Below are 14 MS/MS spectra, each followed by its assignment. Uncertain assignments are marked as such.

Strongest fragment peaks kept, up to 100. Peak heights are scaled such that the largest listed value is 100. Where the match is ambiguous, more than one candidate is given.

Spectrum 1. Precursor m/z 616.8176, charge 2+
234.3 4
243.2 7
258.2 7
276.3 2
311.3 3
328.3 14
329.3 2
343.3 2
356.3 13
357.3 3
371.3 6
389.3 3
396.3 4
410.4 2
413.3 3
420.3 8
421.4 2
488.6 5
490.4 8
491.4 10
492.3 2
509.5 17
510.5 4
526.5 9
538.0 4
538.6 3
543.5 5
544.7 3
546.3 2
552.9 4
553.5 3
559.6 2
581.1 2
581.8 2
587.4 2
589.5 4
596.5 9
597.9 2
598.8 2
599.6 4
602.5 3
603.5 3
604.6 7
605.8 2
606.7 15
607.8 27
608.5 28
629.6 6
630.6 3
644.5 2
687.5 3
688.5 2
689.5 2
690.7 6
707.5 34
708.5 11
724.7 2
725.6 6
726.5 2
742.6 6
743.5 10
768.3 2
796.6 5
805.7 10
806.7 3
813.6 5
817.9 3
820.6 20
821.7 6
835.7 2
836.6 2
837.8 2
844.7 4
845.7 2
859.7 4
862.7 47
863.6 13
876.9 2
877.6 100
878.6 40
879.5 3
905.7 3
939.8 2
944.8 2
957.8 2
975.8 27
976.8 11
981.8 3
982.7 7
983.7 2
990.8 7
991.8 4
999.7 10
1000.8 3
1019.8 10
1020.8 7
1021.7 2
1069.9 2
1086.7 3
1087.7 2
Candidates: no confident match
Neutral mass: 1231.621 Da

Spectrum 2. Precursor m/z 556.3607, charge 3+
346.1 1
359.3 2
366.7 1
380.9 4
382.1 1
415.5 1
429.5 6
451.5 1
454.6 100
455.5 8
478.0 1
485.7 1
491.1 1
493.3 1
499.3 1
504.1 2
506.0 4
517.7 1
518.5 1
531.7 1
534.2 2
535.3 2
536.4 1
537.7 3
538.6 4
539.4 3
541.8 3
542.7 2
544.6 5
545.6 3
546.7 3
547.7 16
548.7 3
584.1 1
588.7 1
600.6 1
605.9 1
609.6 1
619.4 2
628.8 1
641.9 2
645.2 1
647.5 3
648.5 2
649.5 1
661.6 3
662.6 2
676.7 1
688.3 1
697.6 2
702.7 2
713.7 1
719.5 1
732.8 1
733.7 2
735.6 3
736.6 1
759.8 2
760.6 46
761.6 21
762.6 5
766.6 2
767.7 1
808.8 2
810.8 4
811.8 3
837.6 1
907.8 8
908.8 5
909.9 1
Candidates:
1) ITHVPLVPPIVIALGK, 0.70
2) something else, 0.30
Neutral mass: 1666.060 Da
Marked peaks: y8 = 810.8; y9 = 907.8; y9^2+ = 454.6; b6 = 661.6; b7 = 760.6; b7^2+ = 380.9; b8^2+ = 429.5; b7 iso1 = 761.6; y9 iso1 = 908.8

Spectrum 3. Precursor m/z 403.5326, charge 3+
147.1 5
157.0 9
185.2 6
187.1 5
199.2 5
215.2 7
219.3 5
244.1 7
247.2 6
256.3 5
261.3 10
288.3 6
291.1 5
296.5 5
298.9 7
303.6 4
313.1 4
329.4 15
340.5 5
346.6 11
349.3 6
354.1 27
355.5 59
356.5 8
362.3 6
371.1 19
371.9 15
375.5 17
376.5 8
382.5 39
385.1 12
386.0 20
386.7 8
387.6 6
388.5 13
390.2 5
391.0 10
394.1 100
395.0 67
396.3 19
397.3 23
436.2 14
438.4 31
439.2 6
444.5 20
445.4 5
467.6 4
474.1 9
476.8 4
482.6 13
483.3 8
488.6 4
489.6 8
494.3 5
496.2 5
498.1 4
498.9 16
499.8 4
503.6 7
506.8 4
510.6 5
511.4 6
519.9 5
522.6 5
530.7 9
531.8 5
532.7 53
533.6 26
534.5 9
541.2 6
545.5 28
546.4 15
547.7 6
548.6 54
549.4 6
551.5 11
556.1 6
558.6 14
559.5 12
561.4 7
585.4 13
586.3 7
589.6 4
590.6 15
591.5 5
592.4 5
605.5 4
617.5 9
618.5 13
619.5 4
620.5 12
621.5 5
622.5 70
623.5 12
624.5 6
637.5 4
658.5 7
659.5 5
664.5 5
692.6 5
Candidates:
1) LMHELM[+15.9949]FSGK, 0.80
2) something else, 0.20
Neutral mass: 1207.576 Da
Marked peaks: y1 = 147.1; y3 = 291.1; y4 = 438.4; y5 = 585.4; y8^2+ = 482.6; y9^2+ = 548.6; a3 = 354.1; y4 iso1 = 439.2

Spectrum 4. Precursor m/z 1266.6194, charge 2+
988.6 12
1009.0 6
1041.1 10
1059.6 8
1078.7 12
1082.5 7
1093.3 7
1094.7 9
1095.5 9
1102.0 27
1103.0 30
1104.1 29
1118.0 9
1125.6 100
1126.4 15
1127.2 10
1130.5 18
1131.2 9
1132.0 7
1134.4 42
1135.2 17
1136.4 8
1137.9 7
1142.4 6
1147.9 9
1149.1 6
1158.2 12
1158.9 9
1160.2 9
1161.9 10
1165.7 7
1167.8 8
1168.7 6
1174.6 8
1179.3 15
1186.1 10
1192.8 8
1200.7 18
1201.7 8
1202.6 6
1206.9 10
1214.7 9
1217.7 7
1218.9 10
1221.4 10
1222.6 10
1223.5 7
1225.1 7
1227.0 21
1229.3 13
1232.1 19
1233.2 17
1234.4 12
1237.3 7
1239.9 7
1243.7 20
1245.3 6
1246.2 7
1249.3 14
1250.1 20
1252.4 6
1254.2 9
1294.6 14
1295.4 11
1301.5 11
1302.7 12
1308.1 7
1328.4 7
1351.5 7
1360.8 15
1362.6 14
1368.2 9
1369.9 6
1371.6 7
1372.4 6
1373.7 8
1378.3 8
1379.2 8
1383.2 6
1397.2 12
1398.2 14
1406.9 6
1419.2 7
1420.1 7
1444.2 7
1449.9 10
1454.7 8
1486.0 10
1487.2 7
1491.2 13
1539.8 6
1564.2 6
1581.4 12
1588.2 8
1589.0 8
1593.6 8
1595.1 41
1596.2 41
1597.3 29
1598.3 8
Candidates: not identified
Neutral mass: 2531.224 Da

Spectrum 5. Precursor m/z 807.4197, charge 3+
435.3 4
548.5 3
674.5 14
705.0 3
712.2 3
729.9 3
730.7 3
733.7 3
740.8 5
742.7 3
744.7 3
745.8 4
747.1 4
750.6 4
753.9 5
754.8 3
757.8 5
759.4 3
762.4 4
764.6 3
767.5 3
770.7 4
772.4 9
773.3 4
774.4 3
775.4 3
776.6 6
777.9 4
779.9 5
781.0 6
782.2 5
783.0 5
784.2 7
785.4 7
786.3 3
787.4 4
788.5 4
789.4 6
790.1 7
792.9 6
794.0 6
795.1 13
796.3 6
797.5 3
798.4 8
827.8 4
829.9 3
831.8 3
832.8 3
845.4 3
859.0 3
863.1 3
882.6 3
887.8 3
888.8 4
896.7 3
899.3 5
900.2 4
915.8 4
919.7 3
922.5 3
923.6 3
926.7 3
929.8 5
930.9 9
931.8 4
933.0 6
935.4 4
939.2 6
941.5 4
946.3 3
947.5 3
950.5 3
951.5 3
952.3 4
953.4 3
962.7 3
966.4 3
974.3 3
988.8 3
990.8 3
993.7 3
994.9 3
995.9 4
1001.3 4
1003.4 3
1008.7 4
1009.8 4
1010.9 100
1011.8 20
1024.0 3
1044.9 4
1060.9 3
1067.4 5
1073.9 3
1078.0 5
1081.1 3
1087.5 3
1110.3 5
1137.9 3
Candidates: no peptide assigned
Neutral mass: 2419.237 Da

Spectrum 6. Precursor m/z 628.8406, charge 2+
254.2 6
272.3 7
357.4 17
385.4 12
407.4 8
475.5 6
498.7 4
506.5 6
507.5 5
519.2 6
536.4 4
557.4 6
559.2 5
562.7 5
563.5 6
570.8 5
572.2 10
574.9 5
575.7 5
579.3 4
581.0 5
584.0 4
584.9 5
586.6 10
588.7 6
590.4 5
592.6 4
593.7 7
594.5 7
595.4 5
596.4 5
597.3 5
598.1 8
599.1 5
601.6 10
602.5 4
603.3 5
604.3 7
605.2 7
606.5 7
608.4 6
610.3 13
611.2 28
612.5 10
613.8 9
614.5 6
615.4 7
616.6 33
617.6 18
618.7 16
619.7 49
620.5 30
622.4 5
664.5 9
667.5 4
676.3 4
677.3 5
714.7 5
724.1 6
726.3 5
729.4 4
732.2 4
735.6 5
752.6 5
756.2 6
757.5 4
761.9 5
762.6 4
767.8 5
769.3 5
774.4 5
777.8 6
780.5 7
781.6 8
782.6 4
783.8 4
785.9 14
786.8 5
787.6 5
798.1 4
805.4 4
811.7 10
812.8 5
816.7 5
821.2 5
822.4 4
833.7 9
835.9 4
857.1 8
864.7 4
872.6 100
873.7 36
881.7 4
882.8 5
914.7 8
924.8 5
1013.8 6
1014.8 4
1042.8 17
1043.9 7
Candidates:
1) ITGLPVIDEDGK, 0.50
2) something else, 0.50
Neutral mass: 1255.667 Da
Marked peaks: y8 = 872.6; y10 = 1042.8; b3 = 272.3; b4 = 385.4; y7-H2O = 757.5; b3-H2O = 254.2; a4 = 357.4; a8 = 781.6; p-H2O^2+ = 619.7; y8 iso1 = 873.7; y10 iso1 = 1043.9

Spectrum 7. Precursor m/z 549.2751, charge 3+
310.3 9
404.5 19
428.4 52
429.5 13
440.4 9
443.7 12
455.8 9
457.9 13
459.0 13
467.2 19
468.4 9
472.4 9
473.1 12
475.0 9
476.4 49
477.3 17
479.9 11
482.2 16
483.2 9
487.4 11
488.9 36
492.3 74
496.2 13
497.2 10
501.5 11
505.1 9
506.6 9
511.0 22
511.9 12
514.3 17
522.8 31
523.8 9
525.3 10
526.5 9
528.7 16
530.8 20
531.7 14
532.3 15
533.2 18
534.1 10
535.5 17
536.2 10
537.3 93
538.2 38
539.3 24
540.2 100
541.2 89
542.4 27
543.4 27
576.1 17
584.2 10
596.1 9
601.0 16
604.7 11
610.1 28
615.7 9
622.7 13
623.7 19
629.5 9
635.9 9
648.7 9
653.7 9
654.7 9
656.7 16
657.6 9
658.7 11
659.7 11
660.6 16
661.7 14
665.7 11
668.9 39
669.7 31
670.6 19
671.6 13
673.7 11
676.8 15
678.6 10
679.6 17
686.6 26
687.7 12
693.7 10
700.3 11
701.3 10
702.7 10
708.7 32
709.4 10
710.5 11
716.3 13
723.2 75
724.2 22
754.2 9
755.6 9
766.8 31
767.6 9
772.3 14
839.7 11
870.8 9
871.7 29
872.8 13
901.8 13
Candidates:
1) DGHWTLEHELPVGR, 0.90
Modifications: none; Precursor error: +1.6 ppm; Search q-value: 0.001; Neutral mass: 1644.803 Da; Stretches of unproven order: D1-G2, T5-L6, E9-L10, P11-R14
Marked peaks: y4 = 428.4; y7^2+ = 404.5; y10^2+ = 576.1; y11^2+ = 668.9; y12^3+ = 492.3; b3 = 310.3; b4 = 496.2; b6 = 710.5; b8^2+ = 488.9; y4 iso1 = 429.5

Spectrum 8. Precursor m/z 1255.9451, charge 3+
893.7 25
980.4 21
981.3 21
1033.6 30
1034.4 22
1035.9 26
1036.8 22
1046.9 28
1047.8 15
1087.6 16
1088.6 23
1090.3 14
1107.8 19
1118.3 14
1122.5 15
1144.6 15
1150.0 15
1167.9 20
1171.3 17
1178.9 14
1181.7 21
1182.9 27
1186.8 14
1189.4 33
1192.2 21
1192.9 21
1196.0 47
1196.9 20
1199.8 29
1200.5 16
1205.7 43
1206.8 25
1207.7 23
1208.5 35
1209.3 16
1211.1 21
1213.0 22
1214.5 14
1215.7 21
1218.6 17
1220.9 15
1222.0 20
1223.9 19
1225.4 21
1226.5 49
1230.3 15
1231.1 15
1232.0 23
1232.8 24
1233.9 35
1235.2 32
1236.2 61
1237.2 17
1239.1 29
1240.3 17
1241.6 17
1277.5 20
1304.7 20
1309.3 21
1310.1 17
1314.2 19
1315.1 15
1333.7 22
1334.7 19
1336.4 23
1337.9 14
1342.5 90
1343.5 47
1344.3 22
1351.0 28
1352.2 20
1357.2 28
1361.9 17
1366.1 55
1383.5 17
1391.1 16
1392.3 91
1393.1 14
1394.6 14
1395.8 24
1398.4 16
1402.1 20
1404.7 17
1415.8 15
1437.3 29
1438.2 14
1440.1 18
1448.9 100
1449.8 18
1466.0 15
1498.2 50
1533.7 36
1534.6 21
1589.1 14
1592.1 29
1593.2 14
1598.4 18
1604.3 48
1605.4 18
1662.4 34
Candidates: none found
Neutral mass: 3764.813 Da

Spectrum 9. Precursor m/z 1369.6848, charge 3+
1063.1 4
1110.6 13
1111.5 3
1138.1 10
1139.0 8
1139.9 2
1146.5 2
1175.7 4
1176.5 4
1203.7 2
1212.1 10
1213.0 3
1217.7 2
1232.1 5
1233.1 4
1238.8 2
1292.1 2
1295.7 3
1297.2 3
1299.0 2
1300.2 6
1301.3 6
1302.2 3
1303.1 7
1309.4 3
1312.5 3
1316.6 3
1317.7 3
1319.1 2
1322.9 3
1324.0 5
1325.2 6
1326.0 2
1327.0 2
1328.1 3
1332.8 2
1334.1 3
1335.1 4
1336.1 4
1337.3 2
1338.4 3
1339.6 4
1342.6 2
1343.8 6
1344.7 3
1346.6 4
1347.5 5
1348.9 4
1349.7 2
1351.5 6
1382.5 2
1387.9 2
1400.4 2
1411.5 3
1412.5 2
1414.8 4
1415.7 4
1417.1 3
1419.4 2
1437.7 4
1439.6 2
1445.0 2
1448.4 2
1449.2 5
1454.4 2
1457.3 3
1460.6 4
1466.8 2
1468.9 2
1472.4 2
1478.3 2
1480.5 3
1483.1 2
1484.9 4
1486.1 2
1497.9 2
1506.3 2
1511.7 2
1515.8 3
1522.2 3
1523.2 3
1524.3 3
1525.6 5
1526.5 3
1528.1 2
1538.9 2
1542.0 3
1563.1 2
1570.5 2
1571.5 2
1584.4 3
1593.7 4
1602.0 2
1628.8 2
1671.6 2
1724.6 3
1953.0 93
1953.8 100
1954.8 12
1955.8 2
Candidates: not identified
Neutral mass: 4106.033 Da

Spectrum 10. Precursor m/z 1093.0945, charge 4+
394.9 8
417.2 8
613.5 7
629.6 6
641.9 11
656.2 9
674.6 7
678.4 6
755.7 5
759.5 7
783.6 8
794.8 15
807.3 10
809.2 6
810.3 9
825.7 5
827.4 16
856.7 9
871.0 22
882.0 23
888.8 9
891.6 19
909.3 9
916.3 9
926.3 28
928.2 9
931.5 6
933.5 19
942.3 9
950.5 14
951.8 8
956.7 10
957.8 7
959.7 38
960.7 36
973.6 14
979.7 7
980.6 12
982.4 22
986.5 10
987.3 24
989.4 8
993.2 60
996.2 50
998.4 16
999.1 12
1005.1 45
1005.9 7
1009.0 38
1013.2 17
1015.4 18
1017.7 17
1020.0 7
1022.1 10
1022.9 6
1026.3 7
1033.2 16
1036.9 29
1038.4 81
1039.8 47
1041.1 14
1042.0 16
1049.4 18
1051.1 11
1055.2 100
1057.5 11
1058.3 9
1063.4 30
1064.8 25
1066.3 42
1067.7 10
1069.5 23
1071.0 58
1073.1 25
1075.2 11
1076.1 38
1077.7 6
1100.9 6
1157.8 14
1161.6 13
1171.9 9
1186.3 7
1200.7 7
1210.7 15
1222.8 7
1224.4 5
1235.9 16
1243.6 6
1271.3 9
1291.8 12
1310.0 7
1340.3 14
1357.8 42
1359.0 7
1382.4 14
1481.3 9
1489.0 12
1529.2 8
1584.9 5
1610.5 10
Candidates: no peptide assigned
Neutral mass: 4368.349 Da

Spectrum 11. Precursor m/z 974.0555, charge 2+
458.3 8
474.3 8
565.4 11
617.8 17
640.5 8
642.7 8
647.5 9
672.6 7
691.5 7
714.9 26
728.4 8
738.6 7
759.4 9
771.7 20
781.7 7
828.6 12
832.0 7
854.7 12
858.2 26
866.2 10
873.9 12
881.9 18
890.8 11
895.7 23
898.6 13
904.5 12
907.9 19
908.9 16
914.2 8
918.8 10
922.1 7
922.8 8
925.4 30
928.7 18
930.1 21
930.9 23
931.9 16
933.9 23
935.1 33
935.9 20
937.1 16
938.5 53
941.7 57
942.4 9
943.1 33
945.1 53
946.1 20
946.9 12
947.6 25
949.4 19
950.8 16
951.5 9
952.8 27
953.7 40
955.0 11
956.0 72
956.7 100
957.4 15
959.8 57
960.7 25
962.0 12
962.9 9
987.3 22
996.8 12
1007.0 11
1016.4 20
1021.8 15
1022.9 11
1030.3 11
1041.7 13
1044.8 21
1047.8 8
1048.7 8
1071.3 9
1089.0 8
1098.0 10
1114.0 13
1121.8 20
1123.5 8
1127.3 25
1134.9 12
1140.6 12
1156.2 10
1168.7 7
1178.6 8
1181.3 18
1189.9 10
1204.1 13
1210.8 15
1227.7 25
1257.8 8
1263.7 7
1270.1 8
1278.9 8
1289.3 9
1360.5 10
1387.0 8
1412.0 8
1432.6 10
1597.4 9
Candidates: unidentified
Neutral mass: 1946.096 Da

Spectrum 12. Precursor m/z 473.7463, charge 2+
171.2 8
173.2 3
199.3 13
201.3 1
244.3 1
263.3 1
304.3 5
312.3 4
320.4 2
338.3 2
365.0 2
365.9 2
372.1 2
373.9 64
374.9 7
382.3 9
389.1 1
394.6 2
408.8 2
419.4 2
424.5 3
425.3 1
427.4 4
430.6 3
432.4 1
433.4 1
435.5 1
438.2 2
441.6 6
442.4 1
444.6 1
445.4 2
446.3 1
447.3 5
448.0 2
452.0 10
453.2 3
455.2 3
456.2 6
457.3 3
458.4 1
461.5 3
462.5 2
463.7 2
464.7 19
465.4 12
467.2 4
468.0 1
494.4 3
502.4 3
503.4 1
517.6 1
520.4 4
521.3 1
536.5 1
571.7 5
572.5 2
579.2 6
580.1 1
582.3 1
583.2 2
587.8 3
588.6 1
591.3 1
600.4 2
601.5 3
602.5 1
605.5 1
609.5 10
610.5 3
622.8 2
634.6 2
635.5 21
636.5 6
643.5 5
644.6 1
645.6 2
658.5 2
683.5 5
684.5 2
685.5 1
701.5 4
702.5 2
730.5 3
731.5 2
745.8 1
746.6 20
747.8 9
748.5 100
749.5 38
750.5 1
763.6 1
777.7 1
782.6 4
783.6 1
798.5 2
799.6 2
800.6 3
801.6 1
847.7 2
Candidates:
1) VVLDTDER, 0.75
2) something else, 0.25
Neutral mass: 945.478 Da
Marked peaks: y2 = 304.3; y4 = 520.4; y5 = 635.5; y6 = 748.5; y7 = 847.7; b2 = 199.3; b3 = 312.3; b4 = 427.4; b6 = 643.5; y4-H2O = 502.4; y6-H2O = 730.5; p-H2O^2+ = 464.7; y4-H2O iso1 = 503.4; y4 iso1 = 521.3; y5 iso1 = 636.5; b6 iso1 = 644.6; y6 iso1 = 749.5

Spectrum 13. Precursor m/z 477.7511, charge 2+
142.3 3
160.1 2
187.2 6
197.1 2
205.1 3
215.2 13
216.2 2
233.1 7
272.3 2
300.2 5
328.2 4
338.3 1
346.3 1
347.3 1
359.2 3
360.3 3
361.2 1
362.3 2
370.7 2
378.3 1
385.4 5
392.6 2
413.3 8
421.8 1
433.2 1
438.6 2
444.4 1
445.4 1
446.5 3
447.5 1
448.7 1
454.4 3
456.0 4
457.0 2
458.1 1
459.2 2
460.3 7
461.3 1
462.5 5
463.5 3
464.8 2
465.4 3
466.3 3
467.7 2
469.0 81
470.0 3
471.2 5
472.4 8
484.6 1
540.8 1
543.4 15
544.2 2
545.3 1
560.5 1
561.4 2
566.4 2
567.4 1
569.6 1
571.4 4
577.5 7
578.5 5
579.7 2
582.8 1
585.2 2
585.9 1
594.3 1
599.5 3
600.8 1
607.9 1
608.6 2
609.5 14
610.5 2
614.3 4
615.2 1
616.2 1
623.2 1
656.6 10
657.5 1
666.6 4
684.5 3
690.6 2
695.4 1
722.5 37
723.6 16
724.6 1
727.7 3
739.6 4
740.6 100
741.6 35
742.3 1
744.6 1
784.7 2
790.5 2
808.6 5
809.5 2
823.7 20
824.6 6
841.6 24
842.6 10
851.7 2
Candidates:
1) MTLFDVTK, 0.75
2) something else, 0.25
Neutral mass: 953.488 Da
Marked peaks: y4 = 462.5; y5 = 609.5; y6 = 722.5; y7 = 823.7; b7 = 808.6; b2-H2O = 215.2; b3-H2O = 328.2; b7-H2O = 790.5; a4 = 465.4; p-H2O^2+ = 469.0; y5 iso1 = 610.5; y6 iso1 = 723.6; b7 iso1 = 809.5; y7 iso1 = 824.6

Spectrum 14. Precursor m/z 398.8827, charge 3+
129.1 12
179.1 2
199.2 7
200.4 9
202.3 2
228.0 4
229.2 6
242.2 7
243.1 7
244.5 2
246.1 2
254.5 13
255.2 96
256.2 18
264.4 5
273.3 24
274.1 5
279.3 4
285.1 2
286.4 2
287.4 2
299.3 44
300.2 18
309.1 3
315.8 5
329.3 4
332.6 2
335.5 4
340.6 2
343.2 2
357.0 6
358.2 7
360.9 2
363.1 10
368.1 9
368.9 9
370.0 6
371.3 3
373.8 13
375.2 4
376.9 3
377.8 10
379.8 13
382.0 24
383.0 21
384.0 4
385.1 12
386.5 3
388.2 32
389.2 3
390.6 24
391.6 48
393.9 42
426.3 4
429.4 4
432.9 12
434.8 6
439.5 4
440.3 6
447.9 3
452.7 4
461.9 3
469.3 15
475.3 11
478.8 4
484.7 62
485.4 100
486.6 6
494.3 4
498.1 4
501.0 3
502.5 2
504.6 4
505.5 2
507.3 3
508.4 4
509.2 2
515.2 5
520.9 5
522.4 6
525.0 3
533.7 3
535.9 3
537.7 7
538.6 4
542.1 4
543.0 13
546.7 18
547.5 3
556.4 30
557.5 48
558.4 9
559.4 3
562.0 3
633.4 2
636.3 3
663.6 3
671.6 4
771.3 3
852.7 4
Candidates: none found
Neutral mass: 1193.626 Da

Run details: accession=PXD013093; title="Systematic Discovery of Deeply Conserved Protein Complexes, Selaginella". Sample: Selaginella moellendorffii. Enzymatic digestion was performed using trypsin. Which instrument? Orbitrap Fusion Lumos. MS2 resolution: low (0.5 m/z tolerance).